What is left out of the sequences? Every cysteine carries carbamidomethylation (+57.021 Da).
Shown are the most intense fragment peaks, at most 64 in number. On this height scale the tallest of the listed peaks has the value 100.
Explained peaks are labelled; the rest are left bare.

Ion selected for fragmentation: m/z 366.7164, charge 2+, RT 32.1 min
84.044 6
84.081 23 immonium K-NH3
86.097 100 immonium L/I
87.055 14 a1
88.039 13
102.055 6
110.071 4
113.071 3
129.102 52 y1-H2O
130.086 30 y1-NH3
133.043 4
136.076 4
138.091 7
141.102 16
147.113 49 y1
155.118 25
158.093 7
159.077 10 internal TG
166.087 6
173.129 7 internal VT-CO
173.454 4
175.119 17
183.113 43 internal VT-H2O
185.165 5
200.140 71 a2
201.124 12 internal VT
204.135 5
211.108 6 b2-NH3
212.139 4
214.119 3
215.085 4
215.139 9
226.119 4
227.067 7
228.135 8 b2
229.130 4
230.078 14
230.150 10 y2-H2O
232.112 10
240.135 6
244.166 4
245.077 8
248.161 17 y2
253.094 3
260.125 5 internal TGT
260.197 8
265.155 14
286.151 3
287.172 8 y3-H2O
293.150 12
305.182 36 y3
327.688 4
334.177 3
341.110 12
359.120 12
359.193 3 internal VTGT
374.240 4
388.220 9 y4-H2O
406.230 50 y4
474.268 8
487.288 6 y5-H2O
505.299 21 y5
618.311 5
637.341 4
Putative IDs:
- NLVTGTK - 99%
Formula: C31H57N9O11
Calculated mass: 731.4178 Da
Backbone bonds with an ion: 5 of 6
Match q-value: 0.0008
From protein: FMN-binding domain protein (HMPREF0397_1354, D5RDR9)
Protein positions: 29-35
Taxon: Fusobacterium nucleatum
Neutral mass: 731.418 Da

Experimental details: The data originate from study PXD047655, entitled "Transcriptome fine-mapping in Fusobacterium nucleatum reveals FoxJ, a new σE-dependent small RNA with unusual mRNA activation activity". Organism: Fusobacterium nucleatum subsp. nucleatum ATCC 23726. Conditions of this sample: strain: ATCC 23726; material: cells; genome: NZ_CP028109.1. The proteins underwent trypsin digestion. Run on Orbitrap Fusion, fragmented with HCD.